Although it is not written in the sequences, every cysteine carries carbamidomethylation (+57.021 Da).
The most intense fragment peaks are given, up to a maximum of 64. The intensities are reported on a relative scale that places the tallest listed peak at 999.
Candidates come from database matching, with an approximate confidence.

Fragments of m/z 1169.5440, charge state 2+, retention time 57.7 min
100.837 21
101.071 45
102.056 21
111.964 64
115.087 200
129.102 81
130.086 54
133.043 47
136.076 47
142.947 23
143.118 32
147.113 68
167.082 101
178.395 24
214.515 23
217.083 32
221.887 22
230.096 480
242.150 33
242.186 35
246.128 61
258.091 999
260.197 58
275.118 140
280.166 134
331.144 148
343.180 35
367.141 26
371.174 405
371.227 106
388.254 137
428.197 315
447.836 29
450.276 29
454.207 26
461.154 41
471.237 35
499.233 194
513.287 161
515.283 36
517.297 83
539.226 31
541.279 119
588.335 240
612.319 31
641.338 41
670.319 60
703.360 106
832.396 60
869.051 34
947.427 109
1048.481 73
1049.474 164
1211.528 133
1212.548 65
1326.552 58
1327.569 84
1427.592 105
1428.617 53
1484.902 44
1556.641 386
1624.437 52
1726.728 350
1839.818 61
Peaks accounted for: 147.113 y1 +K, 260.197 y2 +L, 388.254 y3 +Q, 517.297 y4 +E, 588.335 y5 +A, 703.360 y6 +D, 832.396 y7 +E, 947.427 y8 +D, 1048.481 y9 +T, 1211.528 y10 +Y, 1326.552 y11 +D, 1427.592 y12 +T, 1556.641 y13 +E, 1839.818 y16 +LGI, 242.150 b3 +AGI, 499.233 b5 +PC, 612.319 b6 +L, 129.102 y1-H2O, 130.086 y1-NH3, 242.186 y2-H2O, 371.227 y3-NH3, 101.071 a2, 471.237 a5, 331.144 int(CLG), 371.174 int(IPC), 428.197 int(GIPC), 541.279 int(PCLGI), 670.319 int(PCLGIE), 102.056 immonium E, 133.043 immonium C(cam), 136.076 immonium Y
Possible identities:
1) AGIPCLGIETDYTDEDAEQLK (near certain, 99%)
Molecular formula: C99H156N24O39S; Calculated mass: 2337.0682 Da; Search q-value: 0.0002; From protein: (R)-2-hydroxyglutaryl-CoA dehydratase subunit beta (TPE_0431, S5ZK33); Measured neutral mass: 2337.073 Da

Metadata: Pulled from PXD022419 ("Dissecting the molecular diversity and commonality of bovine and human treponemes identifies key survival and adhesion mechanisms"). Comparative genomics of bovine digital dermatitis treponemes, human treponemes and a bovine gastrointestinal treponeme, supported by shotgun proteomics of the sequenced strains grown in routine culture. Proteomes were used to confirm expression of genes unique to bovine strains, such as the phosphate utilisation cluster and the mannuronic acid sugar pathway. Sample conditions: organism: Treponema pedis; material: cell pellet. The digest was prepared with trypsin. Acquisition was done on Q Exactive.